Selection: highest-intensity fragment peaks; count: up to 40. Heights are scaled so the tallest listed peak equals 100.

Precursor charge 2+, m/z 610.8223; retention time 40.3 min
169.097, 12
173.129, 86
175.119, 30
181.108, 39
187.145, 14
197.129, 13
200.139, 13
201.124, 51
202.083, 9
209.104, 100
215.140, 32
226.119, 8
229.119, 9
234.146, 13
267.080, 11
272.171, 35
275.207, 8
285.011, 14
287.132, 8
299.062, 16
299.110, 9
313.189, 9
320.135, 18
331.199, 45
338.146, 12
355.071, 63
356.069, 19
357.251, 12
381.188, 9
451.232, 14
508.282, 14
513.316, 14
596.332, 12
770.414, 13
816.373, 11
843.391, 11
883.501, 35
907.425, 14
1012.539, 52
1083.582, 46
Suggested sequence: HAELQEGAIPR
How sure: high, 99%
Also possible: n/a
Mods: none
Calculated mass: 1219.6309 Da
Precursor mass error: -0.7 ppm
Explained intensity: 43%
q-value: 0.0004
Identified fragments: {"175.119": "y1", "181.108": "a2", "209.104": "b2", "272.171": "y2", "320.135": "b3-H2O", "338.146": "b3", "451.232": "b4", "513.316": "y5", "770.414": "y7", "883.501": "y8", "1012.539": "y9", "1083.582": "y10"}

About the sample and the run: Proteolysis was carried out with trypsin. Data acquired on Q Exactive.